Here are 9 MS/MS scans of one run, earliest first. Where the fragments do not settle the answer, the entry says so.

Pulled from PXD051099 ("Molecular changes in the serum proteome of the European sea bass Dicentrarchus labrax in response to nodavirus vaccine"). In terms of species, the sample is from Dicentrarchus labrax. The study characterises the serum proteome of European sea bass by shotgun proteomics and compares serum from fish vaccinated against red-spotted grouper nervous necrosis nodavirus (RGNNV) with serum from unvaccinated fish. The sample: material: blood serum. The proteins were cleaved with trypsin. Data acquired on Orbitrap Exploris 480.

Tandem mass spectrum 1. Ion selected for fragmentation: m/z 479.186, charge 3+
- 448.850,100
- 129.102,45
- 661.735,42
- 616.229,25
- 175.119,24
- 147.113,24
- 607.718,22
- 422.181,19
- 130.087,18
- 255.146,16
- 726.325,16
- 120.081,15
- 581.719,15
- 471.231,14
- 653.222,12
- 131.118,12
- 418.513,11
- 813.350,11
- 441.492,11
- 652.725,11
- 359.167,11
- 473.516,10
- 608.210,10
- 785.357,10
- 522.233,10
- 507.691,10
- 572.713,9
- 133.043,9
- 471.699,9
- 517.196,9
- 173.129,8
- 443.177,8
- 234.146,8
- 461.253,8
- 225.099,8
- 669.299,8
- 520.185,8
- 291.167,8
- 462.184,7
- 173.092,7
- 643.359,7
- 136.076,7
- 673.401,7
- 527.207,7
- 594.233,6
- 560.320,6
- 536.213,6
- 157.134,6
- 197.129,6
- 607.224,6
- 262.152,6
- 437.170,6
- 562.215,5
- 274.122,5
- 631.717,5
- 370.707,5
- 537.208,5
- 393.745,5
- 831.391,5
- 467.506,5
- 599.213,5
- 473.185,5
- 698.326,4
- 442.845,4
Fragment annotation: y1 +R at 175.119, y2 +S at 262.152, y3 +C[+57.0215] at 422.181, y4 +D at 537.208, y5 +G at 594.233, y9 2+ at 581.719, y10 2+ +C[+57.0215] at 661.735, y10 3+ at 441.492, b2 +LC[+57.0215] at 274.122, b8 2+ at 507.691, y4-NH3 at 520.185, y9-H2O 2+ at 572.713, y10-H2O 2+ at 652.725, y10-NH3 2+ at 653.222, precursor-H2O 3+ at 473.185, precursor-NH3 3+ at 473.516, immonium C(cam) at 133.043
Peptide call: LC[+57.0215]ELC[+57.0215]KGDC[+57.0215]SR and a calcium ion in place of two protons (+37.947 Da), position not fixed by the fragments
Chance of being right: 0.90

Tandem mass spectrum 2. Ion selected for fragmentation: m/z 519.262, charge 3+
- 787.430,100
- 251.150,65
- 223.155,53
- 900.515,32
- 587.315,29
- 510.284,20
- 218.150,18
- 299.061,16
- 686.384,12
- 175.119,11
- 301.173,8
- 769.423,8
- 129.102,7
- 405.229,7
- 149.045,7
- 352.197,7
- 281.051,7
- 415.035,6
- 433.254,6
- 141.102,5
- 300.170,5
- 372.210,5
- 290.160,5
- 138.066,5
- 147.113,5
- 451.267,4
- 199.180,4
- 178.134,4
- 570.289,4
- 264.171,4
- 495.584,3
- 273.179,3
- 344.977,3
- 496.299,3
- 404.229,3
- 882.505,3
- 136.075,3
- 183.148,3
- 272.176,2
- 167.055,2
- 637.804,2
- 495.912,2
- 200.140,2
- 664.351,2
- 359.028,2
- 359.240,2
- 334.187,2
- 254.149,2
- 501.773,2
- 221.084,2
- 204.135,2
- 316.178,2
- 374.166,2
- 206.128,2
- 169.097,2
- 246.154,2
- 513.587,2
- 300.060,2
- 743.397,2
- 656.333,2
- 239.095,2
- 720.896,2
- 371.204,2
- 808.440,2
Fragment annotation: y1 +R at 175.119, y2 +A at 246.154, y3 +L at 359.240, y4 +H at 496.299, y5 +C[+57.0215] at 656.333, y10 2+ at 637.804, y12 3+ +PI at 495.584, b2 +AP at 169.097, b3-H2O at 264.171, b5-H2O 2+ at 254.149, a2 at 141.102, precursor-NH3 3+ at 513.587, immonium Y at 136.075
Peptide call: APIDKYET[-18.0106]C[+57.0215]HLAR
Chance of being right: 0.20
Not ruled out: APID[-18.0106]KYETC[+57.0215]HLAR (prob. 0.15); APIDKYE[-18.0106]TC[+57.0215]HLAR (prob. 0.05)
Positional isomers that this scan does not fully resolve.

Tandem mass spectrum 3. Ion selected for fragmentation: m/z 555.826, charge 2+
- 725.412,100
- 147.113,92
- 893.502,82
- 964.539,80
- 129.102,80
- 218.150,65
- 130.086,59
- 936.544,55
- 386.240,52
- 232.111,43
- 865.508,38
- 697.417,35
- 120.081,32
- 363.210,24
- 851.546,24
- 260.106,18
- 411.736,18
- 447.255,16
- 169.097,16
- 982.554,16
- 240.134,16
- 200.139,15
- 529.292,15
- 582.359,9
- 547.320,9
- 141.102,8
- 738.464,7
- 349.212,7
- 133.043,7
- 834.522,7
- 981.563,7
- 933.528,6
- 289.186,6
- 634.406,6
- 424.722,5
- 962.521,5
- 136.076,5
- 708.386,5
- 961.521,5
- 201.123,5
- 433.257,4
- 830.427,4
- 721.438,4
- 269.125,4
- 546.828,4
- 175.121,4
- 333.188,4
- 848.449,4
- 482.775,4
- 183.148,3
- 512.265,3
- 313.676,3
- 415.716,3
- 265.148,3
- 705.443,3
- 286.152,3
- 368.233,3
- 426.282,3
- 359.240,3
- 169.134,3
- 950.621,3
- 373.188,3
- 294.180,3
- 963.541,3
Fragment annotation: y1 +K at 147.113, y2 +A at 218.150, y3 +A at 289.186, y4 +P at 386.240, y6 +PV at 582.359, y7 +R at 738.464, y8 +I at 851.546, y9 +V at 950.621, b2 +C[+57.0215]V at 260.106, b3 +I at 373.188, b4 +R at 529.292, b5 2+ +P at 313.676, b6 +V at 725.412, b6 2+ at 363.210, b7 2+ +P at 411.736, b8 +A at 893.502, b8 2+ at 447.255, b9 +A at 964.539, b9 2+ at 482.775, y1-H2O at 129.102, y1-NH3 at 130.086, y2-H2O at 200.139, y2-NH3 at 201.123, y7-NH3 at 721.438, y8-NH3 at 834.522, b4-NH3 at 512.265, b6-NH3 at 708.386, a1 at 133.043, a2 at 232.111, a6 at 697.417, a8 at 865.508, a9 at 936.544, internal PA-CO at 141.102, internal PA at 169.097, internal PAA at 240.134, internal PVP at 294.180
Peptide call: C[+57.0215]VIRPVPAAK
Chance of being right: 0.99

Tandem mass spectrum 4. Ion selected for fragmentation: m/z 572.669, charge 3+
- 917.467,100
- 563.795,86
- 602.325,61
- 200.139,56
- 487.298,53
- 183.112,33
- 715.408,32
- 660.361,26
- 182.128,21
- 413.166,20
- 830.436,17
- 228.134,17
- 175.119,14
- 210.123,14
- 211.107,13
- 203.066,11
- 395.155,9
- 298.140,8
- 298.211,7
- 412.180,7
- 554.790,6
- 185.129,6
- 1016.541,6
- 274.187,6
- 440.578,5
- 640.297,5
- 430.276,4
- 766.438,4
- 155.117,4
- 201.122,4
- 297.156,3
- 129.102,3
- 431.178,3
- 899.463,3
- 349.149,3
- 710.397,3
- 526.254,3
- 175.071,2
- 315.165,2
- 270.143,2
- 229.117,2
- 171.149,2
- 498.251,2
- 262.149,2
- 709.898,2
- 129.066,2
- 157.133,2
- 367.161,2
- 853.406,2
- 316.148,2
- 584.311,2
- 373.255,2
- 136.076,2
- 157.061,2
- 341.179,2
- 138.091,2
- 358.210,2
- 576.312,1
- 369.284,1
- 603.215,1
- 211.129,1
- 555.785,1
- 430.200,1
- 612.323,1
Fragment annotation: y1 +R at 175.119, y2 +S at 262.149, y10 2+ at 576.312, y12 2+ +PA at 660.361, y13 2+ +V at 709.898, y14 2+ +L at 766.438, b2 +LA at 185.129, b3 +L at 298.211, a2 at 157.133, y13 2+ iso1 at 710.397
Peptide call: LALVPAHAVVTRPESR
Chance of being right: 0.60

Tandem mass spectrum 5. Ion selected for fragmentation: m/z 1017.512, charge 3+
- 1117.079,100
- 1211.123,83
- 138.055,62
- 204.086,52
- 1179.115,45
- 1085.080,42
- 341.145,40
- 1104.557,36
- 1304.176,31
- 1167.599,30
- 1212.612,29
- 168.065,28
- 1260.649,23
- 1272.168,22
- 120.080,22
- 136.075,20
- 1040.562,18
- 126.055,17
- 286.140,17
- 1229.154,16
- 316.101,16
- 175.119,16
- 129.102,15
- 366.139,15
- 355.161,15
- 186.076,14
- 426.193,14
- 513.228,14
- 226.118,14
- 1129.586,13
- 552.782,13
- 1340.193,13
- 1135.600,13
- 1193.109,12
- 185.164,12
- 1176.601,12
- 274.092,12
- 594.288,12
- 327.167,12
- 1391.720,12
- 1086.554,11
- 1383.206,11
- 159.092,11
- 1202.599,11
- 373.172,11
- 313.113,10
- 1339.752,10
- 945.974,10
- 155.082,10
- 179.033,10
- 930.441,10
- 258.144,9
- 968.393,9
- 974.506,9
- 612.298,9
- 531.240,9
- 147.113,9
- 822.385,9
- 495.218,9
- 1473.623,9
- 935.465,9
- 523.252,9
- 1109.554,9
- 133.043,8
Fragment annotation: y1 +R at 175.119, y10 at 1104.557, y10 2+ at 552.782, y18 2+ at 974.506, y21 2+ +PST at 1117.079, y22 2+ +T at 1167.599, y23 2+ +S at 1211.123, y24 2+ +V at 1260.649, y25 2+ +S at 1304.176, y27 2+ +SA at 1383.206, b3 +DGI at 286.140, b4 +S at 373.172, b6 +AS at 531.240, y10-CH4SO at 1040.562, y10-H2O at 1086.554, y21-CH4SO 2+ at 1085.080, y22-CH4SO 2+ at 1135.600, y23-CH4SO 2+ at 1179.115, y23-NH3 2+ at 1202.599, y25-CH4SO 2+ at 1272.168, b4-H2O at 355.161, b5-H2O at 426.193, b6-H2O at 513.228, b7-H2O at 612.298, a3 at 258.144, immonium F at 120.080
Peptide call: DGISASVSTPSTGFLGLQLN[+0.9840]GRVPSQM[+15.9949]SAR
Chance of being right: 0.85

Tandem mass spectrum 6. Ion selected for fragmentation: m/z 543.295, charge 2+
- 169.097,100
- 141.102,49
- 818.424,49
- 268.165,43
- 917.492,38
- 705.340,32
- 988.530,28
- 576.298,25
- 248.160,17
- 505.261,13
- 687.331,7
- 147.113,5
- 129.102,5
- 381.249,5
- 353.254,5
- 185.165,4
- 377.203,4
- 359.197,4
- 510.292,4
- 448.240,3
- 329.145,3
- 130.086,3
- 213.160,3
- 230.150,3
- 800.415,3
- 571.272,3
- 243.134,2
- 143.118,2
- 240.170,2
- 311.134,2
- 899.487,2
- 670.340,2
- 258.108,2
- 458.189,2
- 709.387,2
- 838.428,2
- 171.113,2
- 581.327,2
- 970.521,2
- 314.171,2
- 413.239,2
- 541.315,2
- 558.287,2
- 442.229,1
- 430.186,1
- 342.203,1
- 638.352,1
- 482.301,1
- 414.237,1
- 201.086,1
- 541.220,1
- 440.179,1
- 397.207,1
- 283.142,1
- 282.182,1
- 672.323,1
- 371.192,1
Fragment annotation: y1 +K at 147.113, y2 +T at 248.160, y3 +E at 377.203, y4 +A at 448.240, y5 +G at 505.261, y6 +A at 576.298, y7 +E at 705.340, y8 +L at 818.424, y9 +V at 917.492, y10 +A at 988.530, b2 +PA at 169.097, b3 +V at 268.165, b4 +L at 381.249, b5 +E at 510.292, b6 +A at 581.327, b7 +G at 638.352, b8 +A at 709.387, b9 +E at 838.428, y1-H2O at 129.102, y1-NH3 at 130.086, y2-H2O at 230.150, y6-H2O at 558.287, y7-H2O at 687.331, y8-H2O at 800.415, y9-H2O at 899.487, y10-H2O at 970.521, a2 at 141.102, a3 at 240.170, a4 at 353.254, internal AV-CO at 143.118, internal AV at 171.113, internal VL-CO at 185.165, internal EA at 201.086, internal VL at 213.160, internal LE at 243.134, internal EAG at 258.108, internal LEA at 314.171, internal EAGA at 329.145, internal VLE at 342.203, internal LEAG at 371.192, internal AVLE at 413.239
Peptide call: PAVLEAGAETK
Chance of being right: 0.99

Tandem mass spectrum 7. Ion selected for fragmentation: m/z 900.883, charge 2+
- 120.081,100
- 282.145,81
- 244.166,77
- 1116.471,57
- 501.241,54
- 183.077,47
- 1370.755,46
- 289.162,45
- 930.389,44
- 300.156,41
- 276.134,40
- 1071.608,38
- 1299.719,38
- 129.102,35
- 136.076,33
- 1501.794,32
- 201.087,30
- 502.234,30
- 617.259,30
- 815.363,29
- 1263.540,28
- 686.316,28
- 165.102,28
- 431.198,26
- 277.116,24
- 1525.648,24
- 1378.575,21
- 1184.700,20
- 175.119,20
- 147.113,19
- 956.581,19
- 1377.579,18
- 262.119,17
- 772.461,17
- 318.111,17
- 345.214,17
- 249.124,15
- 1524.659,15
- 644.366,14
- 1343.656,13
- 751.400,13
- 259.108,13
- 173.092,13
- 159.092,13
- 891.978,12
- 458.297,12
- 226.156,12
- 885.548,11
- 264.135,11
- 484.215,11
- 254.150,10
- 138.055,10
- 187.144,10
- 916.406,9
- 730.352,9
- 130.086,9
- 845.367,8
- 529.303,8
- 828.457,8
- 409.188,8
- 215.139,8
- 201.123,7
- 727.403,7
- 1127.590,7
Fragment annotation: y1 +R at 175.119, y2 +N at 289.162, y4 +PD at 501.241, y6 +GQ at 686.316, y7 +E at 815.363, y8 +D at 930.389, y9 +W at 1116.471, y10 +F at 1263.540, y11 +N[+0.9840] at 1378.575, y12 +F at 1525.648, b2 +FQ at 276.134, y4-NH3 at 484.215, b2-NH3 at 259.108, immonium F at 120.081, immonium W at 159.092
Peptide call: FQFN[+0.9840]FWDEGQPDNR
Chance of being right: 0.95

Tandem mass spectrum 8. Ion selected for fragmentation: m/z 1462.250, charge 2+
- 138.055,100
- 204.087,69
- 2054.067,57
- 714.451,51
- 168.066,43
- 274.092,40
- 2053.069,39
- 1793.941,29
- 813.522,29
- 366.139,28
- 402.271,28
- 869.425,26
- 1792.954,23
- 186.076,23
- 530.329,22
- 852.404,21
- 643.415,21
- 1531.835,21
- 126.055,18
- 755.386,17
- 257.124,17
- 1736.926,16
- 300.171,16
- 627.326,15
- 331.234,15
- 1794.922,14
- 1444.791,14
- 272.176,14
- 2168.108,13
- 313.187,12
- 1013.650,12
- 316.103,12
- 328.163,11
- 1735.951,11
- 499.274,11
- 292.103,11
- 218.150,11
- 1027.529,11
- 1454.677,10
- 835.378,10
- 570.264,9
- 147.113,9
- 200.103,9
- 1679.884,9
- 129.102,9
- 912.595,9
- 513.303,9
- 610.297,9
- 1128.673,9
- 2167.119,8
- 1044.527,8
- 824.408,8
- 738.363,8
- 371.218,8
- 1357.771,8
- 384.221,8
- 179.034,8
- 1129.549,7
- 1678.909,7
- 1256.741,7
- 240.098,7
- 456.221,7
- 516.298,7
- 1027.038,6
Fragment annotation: y1 +K at 147.113, y2 +A at 218.150, y3 +L at 331.234, y4 +A at 402.271, y5 +Q at 530.329, y6 +L at 643.415, y7 +A at 714.451, y8 +V at 813.522, y9 +V at 912.595, y10 +T at 1013.650, y11 +D at 1128.673, y12 +Q at 1256.741, y13 +T at 1357.771, y14 +S at 1444.791, y15 +S at 1531.835, y16 +F at 1678.909, y17 +G at 1735.951, y18 +G at 1792.954, y20 +PY at 2053.069, y20 2+ at 1027.038, y21 +N at 2167.119, b2 +WL at 300.171, b4 +AQ at 499.274, b5 +Q at 627.326, b6 +Q at 755.386, b7 +N at 869.425, b9 +PY at 1129.549, y1-H2O at 129.102, y5-NH3 at 513.303, b5-NH3 at 610.297, b6-NH3 at 738.363, b7-NH3 at 852.404, a2 at 272.176, internal AQ at 200.103, internal QQ at 257.124, internal LAQ at 313.187, internal AQQ at 328.163, internal AQQQ at 456.221, y20 iso1 at 2054.067, y21 iso1 at 2168.108
Peptide call: WLAQQQNPYGGFSSTQDTVVALQALAK picked at isotope +2
Chance of being right: 0.99

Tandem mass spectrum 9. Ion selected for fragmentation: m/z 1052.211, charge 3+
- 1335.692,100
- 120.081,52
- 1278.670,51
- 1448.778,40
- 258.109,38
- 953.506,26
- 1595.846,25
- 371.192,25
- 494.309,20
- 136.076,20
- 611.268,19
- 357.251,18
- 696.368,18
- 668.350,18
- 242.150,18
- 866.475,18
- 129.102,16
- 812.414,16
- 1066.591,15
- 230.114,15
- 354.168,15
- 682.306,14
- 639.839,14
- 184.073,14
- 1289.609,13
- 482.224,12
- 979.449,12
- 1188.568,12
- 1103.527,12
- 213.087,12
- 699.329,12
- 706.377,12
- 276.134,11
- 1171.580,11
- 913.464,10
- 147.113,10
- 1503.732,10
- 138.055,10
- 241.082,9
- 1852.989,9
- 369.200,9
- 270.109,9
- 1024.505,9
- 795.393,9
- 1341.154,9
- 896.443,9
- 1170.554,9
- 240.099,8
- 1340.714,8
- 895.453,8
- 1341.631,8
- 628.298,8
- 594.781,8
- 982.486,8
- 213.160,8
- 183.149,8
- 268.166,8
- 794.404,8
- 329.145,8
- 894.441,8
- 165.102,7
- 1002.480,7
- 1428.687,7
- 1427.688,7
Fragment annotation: y1 +K at 147.113, y3 +PL at 357.251, y4 +H at 494.309, y6 +SD at 696.368, y8 +GI at 866.475, y9 +S at 953.506, y10 +L at 1066.591, y12 +PD at 1278.670, y12 2+ at 639.839, y13 +G at 1335.692, y13 2+ at 668.350, y14 +L at 1448.778, y15 +F at 1595.846, y18 +GSL at 1852.989, b2 +QE at 258.109, b3 +L at 371.192, b5 +QE at 628.298, b6 +A at 699.329, b7 +L at 812.414, b8 +T at 913.464, b11 +SMG at 1188.568, y1-H2O at 129.102, b2-H2O at 240.099, b2-NH3 at 241.082, b3-NH3 at 354.168, b4-NH3 at 482.224, b5-NH3 at 611.268, b6-NH3 at 682.306, b7-H2O at 794.404, b7-NH3 at 795.393, b8-H2O at 895.453, b8-NH3 at 896.443, b9-H2O at 982.486, b11-H2O at 1170.554, b13-NH3 at 1341.631, b14-H2O at 1427.688, a2 at 230.114, internal PD at 213.087, internal LQ at 242.150, internal LGP at 268.166, internal GPD at 270.109, internal QEA at 329.145, immonium F at 120.081, b14-H2O iso1 at 1428.687
Peptide call: QELQEALTSMGLGSLFLGPDLSGISDHPLK picked at isotope +1
Chance of being right: 0.99